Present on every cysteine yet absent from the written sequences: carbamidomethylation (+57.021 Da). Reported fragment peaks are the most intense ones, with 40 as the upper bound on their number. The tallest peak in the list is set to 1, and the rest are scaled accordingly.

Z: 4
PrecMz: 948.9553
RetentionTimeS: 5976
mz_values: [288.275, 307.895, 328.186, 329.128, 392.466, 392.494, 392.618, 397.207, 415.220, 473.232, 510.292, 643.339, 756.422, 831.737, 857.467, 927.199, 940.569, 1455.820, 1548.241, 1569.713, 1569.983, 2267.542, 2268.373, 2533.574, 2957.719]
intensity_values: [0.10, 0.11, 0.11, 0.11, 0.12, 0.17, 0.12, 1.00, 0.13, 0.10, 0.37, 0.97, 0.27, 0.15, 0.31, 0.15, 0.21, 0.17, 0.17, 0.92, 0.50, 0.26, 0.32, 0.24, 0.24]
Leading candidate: DVLSIPCAVLMGANLATEVSQENYCEATIGIDNPK - possible, 60%; other - possible, 40%
Neutral mass: 3791.792 Da
Identified fragments: 473.232 = y4; 643.339 = y6; 756.422 = y7; 857.467 = y8; 328.186 = b3; 415.220 = b4; 397.207 = b4-H2O; 510.292 = b5-H2O; 329.128 = int. PCA

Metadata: This sample is of Schistosoma mansoni origin. Sample details: material: esophageal fragment of adult worm; time: adult, 45 days after mouse infection. For digestion, trypsin was used. The experiment used Q Exactive HF as its mass spectrometer.